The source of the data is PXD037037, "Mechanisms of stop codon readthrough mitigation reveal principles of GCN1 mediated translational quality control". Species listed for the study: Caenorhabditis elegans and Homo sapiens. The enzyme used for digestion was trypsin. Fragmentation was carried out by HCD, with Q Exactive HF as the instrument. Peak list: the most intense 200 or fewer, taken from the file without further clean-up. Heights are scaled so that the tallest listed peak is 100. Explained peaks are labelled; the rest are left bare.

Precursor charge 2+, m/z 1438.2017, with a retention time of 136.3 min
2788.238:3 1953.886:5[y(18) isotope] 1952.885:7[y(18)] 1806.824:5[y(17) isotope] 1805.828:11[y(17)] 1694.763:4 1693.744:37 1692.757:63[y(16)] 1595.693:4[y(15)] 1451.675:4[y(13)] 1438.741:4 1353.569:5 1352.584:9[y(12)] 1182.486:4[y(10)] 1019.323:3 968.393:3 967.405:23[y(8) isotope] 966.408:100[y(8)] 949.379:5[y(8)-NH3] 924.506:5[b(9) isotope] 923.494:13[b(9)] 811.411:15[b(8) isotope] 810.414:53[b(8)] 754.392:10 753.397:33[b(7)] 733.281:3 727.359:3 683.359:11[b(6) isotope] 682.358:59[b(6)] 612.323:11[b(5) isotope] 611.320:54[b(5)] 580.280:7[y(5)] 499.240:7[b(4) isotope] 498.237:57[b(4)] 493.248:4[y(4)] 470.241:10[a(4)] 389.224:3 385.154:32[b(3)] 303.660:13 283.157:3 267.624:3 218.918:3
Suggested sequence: C(+57.02)LQ(-17.03)ILAAGLFLPGSVGITDPC(+57.02)ESGNFR [likely]
Precursor neutral mass: 2874.389 Da